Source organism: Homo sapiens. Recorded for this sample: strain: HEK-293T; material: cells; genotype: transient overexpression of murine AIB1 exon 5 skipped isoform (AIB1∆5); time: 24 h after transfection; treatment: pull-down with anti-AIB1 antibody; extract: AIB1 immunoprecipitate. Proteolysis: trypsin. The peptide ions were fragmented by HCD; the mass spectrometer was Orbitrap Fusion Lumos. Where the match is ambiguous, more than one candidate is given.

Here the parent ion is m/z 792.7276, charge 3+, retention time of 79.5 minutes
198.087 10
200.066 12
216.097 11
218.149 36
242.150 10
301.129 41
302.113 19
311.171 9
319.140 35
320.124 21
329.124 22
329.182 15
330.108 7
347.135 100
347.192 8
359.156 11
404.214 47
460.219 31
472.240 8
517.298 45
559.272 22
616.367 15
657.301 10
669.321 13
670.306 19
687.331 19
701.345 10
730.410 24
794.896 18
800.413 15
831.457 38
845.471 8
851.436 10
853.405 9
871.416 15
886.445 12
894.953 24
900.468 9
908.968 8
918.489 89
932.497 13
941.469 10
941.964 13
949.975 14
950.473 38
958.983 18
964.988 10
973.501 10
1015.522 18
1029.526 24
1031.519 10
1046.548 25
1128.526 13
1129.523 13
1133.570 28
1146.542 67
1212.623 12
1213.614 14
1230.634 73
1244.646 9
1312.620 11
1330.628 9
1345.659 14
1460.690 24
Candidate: [Formyl]-NGFIQSLKDDPSQSTNVLGEAK (fair, 80%) / anything else (speculative, 20%)
Peak assignments: y(2) at 218.149; y(3) at 347.192; y(4) at 404.214; y(5) at 517.298; y(6) at 616.367; y(7) at 730.410; y(8) at 831.457; y(9) at 918.489; y(10) at 1046.548; y(11) at 1133.570; y(12) at 1230.634; y(13) at 1345.659; y(14) at 1460.690; y(15)^2+ at 794.896; y(16)^2+ at 851.436; y(17)^2+ at 894.953; y(18)^2+ at 958.983; y(19)^2+ at 1015.522; b(2) at 200.066; b(3) at 347.135; b(4) at 460.219; b(9) at 1031.519; b(10) at 1146.542; b(12) at 1330.628; y(3)-H2O at 329.182; y(10)-NH3 at 1029.526; y(12)-H2O at 1212.623; y(12)-NH3 at 1213.614; y(17)-NH3^2+ at 886.445; y(18)-H2O^2+ at 949.975; y(18)-NH3^2+ at 950.473; b(3)-H2O at 329.124; b(3)-NH3 at 330.108; b(6)-H2O at 657.301; b(10)-H2O at 1128.526; b(10)-NH3 at 1129.523; b(12)-H2O at 1312.620; a(3) at 319.140; internal QS-H2O at 198.087; internal QS at 216.097; internal IQ at 242.150; internal KDD at 359.156; internal LKDD at 472.240